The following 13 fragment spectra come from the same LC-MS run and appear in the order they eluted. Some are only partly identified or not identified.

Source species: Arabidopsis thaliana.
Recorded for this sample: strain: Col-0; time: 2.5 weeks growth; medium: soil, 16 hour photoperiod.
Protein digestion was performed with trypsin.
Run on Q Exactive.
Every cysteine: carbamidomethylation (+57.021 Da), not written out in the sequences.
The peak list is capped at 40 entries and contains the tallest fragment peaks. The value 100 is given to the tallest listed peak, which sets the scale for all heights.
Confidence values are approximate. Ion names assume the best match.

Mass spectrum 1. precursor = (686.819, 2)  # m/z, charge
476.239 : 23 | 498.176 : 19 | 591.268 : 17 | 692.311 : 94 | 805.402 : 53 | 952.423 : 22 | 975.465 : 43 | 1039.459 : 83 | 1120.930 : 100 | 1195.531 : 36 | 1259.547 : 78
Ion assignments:
692.311 → y6
1039.459 → y9
1259.547 → y11
805.402 → y7
975.465 → y9-CH4SO
476.239 → y4
952.423 → y8
591.268 → y5
Likeliest peptide: IGYSM[Oxidation]ITDAEEK [0.99]
Explained intensity: 73%

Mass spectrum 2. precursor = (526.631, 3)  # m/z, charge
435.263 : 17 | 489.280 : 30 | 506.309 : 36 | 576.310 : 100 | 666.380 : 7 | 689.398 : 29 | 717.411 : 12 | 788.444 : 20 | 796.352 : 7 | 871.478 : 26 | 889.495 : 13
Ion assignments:
576.310 → y6
506.309 → b5
489.280 → y5
689.398 → y7
871.478 → b9-H2O
788.444 → b8
889.495 → b9
717.411 → b7
Likeliest peptide: AIHLAPNATISGVASR [0.90]
Explained intensity: 89%

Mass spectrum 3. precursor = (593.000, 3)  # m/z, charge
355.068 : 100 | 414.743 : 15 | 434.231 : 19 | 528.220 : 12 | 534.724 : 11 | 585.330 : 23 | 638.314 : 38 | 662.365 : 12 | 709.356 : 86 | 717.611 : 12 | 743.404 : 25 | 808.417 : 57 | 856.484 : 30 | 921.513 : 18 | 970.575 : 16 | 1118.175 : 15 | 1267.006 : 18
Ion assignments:
709.356 → y7
808.417 → y8
638.314 → y6
856.484 → b8
743.404 → b7
434.231 → y4
921.513 → y9
Likeliest peptide: TLQQGKSIIVAGFAESK [0.90]
Explained intensity: 54%

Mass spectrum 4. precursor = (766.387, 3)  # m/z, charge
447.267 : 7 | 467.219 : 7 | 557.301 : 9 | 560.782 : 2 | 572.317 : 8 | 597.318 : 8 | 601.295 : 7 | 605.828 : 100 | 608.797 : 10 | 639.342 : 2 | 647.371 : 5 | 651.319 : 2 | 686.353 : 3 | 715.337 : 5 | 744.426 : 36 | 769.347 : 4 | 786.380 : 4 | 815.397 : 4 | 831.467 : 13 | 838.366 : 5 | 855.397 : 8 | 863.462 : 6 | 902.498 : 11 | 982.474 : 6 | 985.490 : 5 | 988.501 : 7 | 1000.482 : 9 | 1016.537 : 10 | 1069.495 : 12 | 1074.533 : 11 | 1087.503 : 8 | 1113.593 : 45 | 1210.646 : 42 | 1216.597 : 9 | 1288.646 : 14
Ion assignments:
605.828 → y12++
1113.593 → y11
1210.646 → y12
744.426 → y7
831.467 → y8
1069.495 → b10-H2O
902.498 → y9
1016.537 → y10
557.301 → y11++
1000.482 → b9
1087.503 → b10
597.318 → y12-NH3++
572.317 → b5
982.474 → b9-H2O
647.371 → y6
815.397 → b7
686.353 → b6
Likeliest peptide: VDPFLNENASPPNASPSIVNSK [0.99]
Explained intensity: 74%

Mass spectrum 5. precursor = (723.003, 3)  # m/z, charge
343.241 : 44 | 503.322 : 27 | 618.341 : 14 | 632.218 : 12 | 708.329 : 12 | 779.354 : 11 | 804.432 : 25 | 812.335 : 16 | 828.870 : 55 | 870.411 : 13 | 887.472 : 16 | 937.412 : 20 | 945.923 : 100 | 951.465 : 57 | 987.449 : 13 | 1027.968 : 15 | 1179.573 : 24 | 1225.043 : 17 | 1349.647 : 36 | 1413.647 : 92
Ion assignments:
945.923 → y15++
1413.647 → y11
951.465 → y7
828.870 → y13++
1349.647 → y11-CH4SO
503.322 → y4
804.432 → y6
937.412 → y15-NH3++
618.341 → y5
Likeliest peptide: IYSFNEGNYQM[Oxidation]WDDKLK [0.90]
Explained intensity: 69%

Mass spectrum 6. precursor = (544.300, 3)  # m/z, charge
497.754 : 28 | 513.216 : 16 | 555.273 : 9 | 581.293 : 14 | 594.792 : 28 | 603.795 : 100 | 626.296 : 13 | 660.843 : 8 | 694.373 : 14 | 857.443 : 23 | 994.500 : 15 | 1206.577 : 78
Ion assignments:
603.795 → y10++
1206.577 → y10
497.754 → y8++
594.792 → y10-H2O++
857.443 → y7
994.500 → y8
581.293 → y5
694.373 → y6
626.296 → internal PDHYI
555.273 → y9++
Likeliest peptide: IVVIPDHYIFTADK [0.90]
Explained intensity: 93%

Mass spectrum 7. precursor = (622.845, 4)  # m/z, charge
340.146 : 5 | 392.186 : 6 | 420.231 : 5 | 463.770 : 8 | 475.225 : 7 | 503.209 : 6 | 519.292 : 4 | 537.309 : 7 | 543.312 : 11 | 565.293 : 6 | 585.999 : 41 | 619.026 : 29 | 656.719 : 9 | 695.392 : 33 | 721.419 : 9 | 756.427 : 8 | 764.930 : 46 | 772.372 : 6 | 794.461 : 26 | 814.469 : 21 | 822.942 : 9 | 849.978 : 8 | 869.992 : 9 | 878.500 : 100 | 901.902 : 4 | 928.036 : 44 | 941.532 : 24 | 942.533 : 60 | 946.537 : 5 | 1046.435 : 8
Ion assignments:
878.500 → y18++
764.930 → y15++
928.036 → y19++
585.999 → y18+++
619.026 → y19+++
814.469 → y16++
543.312 → y16+++
721.419 → y14++
656.719 → y20+++
869.992 → y18-NH3++
849.978 → y17++
756.427 → y15-NH3++
503.209 → b4-H2O
340.146 → b3-H2O
946.537 → y10
Likeliest peptide: ELDYLVGAVSNPKRPFAAIVGGSK [0.90]
Explained intensity: 62%

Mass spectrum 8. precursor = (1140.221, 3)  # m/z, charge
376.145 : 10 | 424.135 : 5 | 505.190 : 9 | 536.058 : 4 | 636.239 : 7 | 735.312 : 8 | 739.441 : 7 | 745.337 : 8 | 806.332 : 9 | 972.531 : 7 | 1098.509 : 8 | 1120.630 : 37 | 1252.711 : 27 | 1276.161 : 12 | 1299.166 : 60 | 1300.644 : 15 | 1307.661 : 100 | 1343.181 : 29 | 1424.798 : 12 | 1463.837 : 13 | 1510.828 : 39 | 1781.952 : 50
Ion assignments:
1781.952 → y18
1510.828 → y15
1252.711 → y12
806.332 → b7
505.190 → b4
735.312 → b6
739.441 → y7
636.239 → b5
Likeliest peptide: DIM[Oxidation]EMVAPAGPM[Oxidation]YQAGTLSGNPLAMTAGIHTLK [0.40]; alternatively DIM[Oxidation]EM[Oxidation]VAPAGPMYQAGTLSGNPLAMTAGIHTLK [0.30]; alternatively DIMEM[Oxidation]VAPAGPM[Oxidation]YQAGTLSGNPLAMTAGIHTLK [0.20]
Too few site-determining ions to place the modification firmly.

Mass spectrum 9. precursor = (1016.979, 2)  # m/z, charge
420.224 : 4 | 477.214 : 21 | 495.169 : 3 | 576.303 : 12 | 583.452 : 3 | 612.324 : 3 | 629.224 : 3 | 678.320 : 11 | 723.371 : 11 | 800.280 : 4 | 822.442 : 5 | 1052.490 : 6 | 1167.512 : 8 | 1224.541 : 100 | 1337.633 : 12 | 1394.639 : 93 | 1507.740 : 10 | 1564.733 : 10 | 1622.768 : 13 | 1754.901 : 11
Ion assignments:
1224.541 → y12
1394.639 → y14
576.303 → y6
1337.633 → y13
723.371 → y7
678.320 → b7-H2O
1564.733 → y16
1507.740 → y15
1167.512 → y11
1052.490 → y10
822.442 → y8
Likeliest peptide: TFYGGLGIGDDDVFVSDGAK [0.99]
Explained intensity: 81%

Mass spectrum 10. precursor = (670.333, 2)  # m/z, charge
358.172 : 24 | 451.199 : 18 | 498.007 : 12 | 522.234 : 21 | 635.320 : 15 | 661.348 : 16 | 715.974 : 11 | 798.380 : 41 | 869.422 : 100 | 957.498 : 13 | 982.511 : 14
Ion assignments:
869.422 → y8
798.380 → y7
522.234 → y5
451.199 → y4
635.320 → y6
982.511 → y9
Likeliest peptide: EDLIAYLASGCK [0.99]
Explained intensity: 74%

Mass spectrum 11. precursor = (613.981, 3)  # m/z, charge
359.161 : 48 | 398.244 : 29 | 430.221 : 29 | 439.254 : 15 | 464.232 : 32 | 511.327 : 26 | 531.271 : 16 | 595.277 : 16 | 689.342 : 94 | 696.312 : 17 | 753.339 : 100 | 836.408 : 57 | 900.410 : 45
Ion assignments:
753.339 → y7
689.342 → y7-CH4SO
836.408 → y8-CH4SO
900.410 → y8
464.232 → y4
398.244 → b4
511.327 → b5
696.312 → y6
531.271 → y5-CH4SO
595.277 → y5
Likeliest peptide: AQVVIPFNAFGTMAM[Oxidation]AR [0.85]
Explained intensity: 83%

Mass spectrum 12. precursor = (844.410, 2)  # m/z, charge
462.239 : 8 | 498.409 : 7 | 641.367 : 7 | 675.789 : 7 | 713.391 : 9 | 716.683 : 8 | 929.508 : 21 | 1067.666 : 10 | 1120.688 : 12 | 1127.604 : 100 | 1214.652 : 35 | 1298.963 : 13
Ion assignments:
1127.604 → y9
1214.652 → y10
929.508 → y7
462.239 → y3
Likeliest peptide: DETGASPTPWAIWTR [0.90]
Explained intensity: 69%

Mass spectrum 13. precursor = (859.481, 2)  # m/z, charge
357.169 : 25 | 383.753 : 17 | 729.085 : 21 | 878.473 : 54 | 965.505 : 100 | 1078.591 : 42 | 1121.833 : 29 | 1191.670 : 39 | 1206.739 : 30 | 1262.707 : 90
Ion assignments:
965.505 → y9
1262.707 → y12
878.473 → y8
1078.591 → y10
1191.670 → y11
Likeliest peptide: ELNVALLSPFTIASSR [0.90]
Explained intensity: 73%